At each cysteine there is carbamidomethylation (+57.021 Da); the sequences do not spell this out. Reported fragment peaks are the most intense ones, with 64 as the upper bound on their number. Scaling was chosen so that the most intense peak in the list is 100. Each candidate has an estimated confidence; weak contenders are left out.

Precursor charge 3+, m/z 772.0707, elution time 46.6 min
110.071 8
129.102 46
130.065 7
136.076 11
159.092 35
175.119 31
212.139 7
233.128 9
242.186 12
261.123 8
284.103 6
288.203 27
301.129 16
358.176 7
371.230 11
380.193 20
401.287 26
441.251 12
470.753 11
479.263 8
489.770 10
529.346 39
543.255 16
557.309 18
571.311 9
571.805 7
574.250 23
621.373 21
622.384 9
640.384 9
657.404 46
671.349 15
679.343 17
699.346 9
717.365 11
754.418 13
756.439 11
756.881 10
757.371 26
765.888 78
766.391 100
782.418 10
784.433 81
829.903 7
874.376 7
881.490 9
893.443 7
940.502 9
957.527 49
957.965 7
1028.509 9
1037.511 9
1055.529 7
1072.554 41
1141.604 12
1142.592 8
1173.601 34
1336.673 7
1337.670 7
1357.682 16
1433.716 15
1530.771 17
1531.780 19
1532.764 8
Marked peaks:
175.119 y1
288.203 y2
401.287 y3
529.346 y4
657.404 y5
957.527 y7
479.263 y7++
1072.554 y8
1173.601 y9
1336.673 y10
1433.716 y11
717.365 y11++
1530.771 y12
765.888 y12++
242.186 b2
371.230 b3
621.373 b5
784.433 b6
881.490 b7
441.251 b7++
489.770 b8++
1141.604 b9
571.311 b9++
1357.682 b11
679.343 b11++
640.384 y5-NH3
754.418 y6-NH3
940.502 y7-NH3
470.753 y7-NH3++
1055.529 y8-NH3
756.881 y12-H2O++
757.371 y12-NH3++
1028.509 y16-NH3++
756.439 a6
766.391 precursor-NH3+++
233.128 int YP-CO
261.123 int YP
301.129 int HY
358.176 int YPP
380.193 int EIH
543.255 int EIHY
574.250 int PPYTD
110.071 imm(H)
136.076 imm(Y)
159.092 imm(W)
1337.670 y10 isotope
1531.780 y12 isotope
Rank 1: LKEIHYPPYTDWNQQLLR
How sure: secure
Lower-ranked matches: none found
Mods: none
Monoisotopic mass: 2313.1906 Da
Mass error: -0.1 ppm
Explained intensity: 84%
Protein: Aldehyde dehydrogenase family 3 member B2 (ALDH3B2, P48448)
Residues: 357-374
Protein's organism: Homo sapiens
Stretches of unproven order: L1-K2, I4-H5, W12-N13

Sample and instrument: organism=Homo sapiens. Digestion enzyme: trypsin. These are HCD spectra.